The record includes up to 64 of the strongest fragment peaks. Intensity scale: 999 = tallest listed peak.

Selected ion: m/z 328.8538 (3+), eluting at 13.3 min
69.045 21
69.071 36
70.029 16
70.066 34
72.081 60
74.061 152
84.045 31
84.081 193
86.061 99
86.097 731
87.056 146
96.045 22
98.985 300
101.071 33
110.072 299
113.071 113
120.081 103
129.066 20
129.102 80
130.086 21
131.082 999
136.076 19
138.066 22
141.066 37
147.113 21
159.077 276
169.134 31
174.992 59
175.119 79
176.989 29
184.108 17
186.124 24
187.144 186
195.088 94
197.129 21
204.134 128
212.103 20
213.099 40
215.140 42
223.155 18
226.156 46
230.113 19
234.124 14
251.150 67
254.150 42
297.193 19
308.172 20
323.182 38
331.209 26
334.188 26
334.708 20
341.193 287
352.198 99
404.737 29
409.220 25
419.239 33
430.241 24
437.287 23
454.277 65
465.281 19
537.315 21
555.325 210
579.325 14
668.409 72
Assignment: SAGTITLHGK, firm
Modified residues: none
Formula: C42H73N13O14
Calculated monoisotopic mass: 983.5400 Da
Mass error: -0.4 ppm
Share of listed intensity explained: 74%
Backbone bonds with an ion: 7 of 9
Precursor neutral mass: 983.540 Da
Order not shown by the fragments: S1-A2, G3-T4
What each peak is: y1^2+ at 74.061, K-NH3 immonium at 84.081, L/I immonium at 86.097, int AG-CO at 101.071, H immonium at 110.072, int AG at 129.066, y1-H2O at 129.102, y1-NH3 at 130.086, a2 at 131.082, b2-H2O at 141.066, y1 at 147.113, b2 at 159.077, y2-H2O at 186.124, int TI-CO at 187.144, int HG at 195.088, int TI-H2O at 197.129, y2 at 204.134, int AGT-H2O at 212.103, int TI at 215.140, int LH-CO at 223.155, int AGT at 230.113, int LH at 251.150, int LHG at 308.172, parent-NH3^3+ at 323.182, int TLH-H2O at 334.188, y6^2+ at 334.708, y3 at 341.193, int TLH at 352.198, y8-H2O^2+ at 404.737, int TLHG at 409.220, y4 at 454.277, int ITLH at 465.281, y5-H2O at 537.315, y5 at 555.325, y6 at 668.409

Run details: Digestion of the proteins employed trypsin. Fragmented using HCD.